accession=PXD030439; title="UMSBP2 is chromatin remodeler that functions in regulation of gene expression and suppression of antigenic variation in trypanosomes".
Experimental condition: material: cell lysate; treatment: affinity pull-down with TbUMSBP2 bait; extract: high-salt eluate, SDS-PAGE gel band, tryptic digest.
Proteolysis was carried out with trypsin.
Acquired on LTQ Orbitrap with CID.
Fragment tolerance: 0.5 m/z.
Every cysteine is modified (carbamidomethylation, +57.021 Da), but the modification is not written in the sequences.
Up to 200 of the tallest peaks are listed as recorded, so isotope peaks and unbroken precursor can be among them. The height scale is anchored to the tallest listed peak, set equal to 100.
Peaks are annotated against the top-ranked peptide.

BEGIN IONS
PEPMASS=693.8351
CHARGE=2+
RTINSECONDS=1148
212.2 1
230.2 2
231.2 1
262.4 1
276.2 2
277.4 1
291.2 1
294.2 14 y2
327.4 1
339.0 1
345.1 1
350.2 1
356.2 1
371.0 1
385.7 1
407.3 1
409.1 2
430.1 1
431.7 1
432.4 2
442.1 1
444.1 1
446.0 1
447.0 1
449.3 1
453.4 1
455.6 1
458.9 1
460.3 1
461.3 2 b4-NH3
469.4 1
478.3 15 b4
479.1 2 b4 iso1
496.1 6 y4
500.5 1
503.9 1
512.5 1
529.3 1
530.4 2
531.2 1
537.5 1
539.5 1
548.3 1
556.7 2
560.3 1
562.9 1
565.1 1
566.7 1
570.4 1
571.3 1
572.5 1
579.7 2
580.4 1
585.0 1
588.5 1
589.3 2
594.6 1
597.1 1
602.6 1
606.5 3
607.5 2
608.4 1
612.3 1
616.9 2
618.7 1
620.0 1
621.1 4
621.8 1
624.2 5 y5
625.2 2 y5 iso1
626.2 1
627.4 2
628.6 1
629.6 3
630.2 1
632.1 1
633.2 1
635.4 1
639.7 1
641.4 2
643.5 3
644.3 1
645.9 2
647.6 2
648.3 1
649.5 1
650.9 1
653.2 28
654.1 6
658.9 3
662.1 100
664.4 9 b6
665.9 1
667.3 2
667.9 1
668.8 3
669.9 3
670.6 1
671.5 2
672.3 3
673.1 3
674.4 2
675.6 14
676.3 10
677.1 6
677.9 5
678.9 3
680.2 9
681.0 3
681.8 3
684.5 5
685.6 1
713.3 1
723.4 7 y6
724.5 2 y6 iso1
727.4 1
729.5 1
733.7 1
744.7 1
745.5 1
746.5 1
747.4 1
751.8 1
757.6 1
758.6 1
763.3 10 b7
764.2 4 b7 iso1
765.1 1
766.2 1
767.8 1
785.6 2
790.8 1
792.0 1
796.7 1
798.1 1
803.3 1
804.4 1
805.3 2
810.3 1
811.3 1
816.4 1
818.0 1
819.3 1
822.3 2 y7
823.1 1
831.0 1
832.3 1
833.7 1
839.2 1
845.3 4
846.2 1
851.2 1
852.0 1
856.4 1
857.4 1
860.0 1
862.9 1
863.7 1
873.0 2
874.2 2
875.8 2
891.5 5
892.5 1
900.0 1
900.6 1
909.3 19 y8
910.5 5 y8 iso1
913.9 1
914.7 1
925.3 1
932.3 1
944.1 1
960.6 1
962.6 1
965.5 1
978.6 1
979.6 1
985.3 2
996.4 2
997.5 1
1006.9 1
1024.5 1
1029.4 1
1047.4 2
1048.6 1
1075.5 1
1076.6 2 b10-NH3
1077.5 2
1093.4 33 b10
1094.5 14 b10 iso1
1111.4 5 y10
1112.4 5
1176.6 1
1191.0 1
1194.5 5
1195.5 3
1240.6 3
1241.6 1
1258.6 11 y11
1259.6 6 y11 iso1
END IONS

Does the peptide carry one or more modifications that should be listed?
Yes (oxidation on M11).

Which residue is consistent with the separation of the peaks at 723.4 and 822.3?
The spacing of 98.9 matches valine (V), whose residue mass is 99.1.

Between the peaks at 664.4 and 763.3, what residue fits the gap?
The step is 98.9; valine (V) has residue mass 99.1 and matches it.

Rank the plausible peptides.
KFSDSVVQSDM(+15.99)K, near certain

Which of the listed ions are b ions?
b4, b6, b7 and b10.